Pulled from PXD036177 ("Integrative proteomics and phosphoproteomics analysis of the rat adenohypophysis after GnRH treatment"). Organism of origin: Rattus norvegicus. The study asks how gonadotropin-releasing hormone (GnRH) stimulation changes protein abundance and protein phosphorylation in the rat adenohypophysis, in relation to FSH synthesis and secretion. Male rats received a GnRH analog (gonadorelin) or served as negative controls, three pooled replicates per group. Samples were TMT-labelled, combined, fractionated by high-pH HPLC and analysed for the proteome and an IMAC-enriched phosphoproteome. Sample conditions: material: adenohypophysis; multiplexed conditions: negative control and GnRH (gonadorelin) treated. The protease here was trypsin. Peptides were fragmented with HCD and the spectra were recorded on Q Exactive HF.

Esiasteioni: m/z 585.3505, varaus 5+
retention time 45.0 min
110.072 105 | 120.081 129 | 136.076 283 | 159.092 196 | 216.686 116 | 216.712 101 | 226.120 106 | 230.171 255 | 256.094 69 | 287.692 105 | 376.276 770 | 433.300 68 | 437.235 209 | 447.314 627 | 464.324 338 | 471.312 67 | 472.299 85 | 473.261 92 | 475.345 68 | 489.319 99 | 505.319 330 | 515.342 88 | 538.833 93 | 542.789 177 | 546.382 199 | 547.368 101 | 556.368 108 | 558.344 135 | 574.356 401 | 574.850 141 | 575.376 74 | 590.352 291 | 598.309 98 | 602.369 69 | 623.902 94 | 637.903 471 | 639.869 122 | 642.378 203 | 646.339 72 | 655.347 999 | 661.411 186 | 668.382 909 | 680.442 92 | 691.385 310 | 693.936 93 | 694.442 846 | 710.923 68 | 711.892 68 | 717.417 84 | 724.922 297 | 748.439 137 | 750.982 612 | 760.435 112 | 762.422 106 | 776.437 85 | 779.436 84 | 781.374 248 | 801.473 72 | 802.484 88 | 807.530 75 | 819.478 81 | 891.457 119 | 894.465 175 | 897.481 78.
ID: [TMT6plex]-INLK[TMT6plex]PSYLIIPQTGFHHEK[TMT6plex]
Probability: 99%
Mods: a TMT 6/10/11-plex tag on the N-terminus, a TMT 6/10/11-plex tag on K4 and a TMT 6/10/11-plex tag on K19 | Chemical formula: C129[13C]12H223N30[15N]3O33 | Theoretical neutral mass: 2921.7100 Da | Error: +2.1 ppm | Intensity explained: 49% | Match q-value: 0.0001 | Protein's organism: Rattus norvegicus | Order taken from the database: I1-K4, P5-S6, P11-Q12, T13-F15
Explained peaks:
  110.07 immonium H
  120.08 immonium F
  136.08 immonium Y
  226.12 internal PQ
  230.17 whole tag
  376.28 y1
  437.24 y9+++
  464.32 b4++
  505.32 y2
  542.79 y7++
  547.37 b6-H2O++
  556.37 b6++
  598.31 y8-NH3++
  637.90 b7++
  642.38 y3
  646.34 y9-H2O++
  655.35 y9++
  694.44 b8++
  711.89 y10++
  750.98 b9++
  779.44 y4
  807.53 b10++